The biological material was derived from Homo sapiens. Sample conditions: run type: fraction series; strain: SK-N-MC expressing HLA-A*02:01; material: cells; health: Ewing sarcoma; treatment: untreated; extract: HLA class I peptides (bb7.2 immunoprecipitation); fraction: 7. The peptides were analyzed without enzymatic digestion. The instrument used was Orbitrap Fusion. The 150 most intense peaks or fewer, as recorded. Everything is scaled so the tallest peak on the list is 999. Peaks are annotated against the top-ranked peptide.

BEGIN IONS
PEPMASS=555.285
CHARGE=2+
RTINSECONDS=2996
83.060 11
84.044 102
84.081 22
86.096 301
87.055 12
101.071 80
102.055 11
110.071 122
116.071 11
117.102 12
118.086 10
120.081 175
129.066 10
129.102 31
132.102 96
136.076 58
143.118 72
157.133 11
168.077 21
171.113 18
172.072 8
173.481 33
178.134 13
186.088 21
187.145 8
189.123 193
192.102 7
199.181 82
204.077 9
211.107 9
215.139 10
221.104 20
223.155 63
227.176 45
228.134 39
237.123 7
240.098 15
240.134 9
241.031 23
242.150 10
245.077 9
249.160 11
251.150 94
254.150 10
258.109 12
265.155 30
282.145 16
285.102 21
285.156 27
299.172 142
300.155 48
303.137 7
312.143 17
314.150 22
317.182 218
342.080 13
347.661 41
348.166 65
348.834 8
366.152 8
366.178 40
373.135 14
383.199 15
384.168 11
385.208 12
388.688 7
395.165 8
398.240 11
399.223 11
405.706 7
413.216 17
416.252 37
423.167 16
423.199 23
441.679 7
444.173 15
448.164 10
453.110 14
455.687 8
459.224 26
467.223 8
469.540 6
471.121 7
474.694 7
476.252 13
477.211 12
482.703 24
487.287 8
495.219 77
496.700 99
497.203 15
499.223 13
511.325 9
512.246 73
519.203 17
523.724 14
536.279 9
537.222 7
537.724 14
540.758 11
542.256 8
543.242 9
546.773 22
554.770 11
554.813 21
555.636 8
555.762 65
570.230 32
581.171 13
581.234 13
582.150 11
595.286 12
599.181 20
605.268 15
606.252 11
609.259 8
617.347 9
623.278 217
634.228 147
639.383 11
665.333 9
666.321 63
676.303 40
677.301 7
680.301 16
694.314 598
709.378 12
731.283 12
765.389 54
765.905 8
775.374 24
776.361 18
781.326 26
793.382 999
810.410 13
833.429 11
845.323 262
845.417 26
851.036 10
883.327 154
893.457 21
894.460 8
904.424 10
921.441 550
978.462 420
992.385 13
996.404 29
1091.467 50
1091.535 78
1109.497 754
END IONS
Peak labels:
- y1, 132.10
- y2, 189.12
- y3, 317.18
- y4, 416.25
- y5, 487.29
- b2, 251.15
- b3, 366.18
- b4, 495.22
- b5, 623.28
- b5^2+, 312.14
- b6, 694.31
- b6^2+, 347.66
- b7, 793.38
- b8, 921.44
- b9, 978.46
- y2-H2O, 171.11
- y3-H2O, 299.17
- y3-NH3, 300.16
- y4-H2O, 398.24
- y4-NH3, 399.22
- b3-H2O, 348.17
- b4-H2O, 477.21
- b5-H2O, 605.27
- b5-NH3, 606.25
- b5-H2O^2+, 303.14
- b6-H2O, 676.30
- b7-H2O, 775.37
- b7-NH3, 776.36
- a2, 223.16
- a4, 467.22
- a5, 595.29
- a6, 666.32
- a7, 765.39
- precursor-NH3^2+, 546.77
- internal QG, 186.09
- internal VQ, 228.13
- internal EQ-H2O, 240.10
- internal DE, 245.08
- internal EQ, 258.11
- internal VQG, 285.16
- internal DEQ, 373.14
- internal DEQA, 444.17
- imm(E-H2O), 84.04
- imm(L/I), 86.10
- imm(Q), 101.07
- imm(E), 102.06
- imm(H), 110.07
- b6-H2O isotope, 677.30
Best candidate: HLDEQAVQGL (confidence 0.99)
PTMs: none
Formula: C47H76N14O17
Calculated monoisotopic mass: 1108.5513 Da
Intensity explained: 60%
Protein match: Tubulin-specific chaperone D (TBCD, Q9BTW9)
Location: 646-655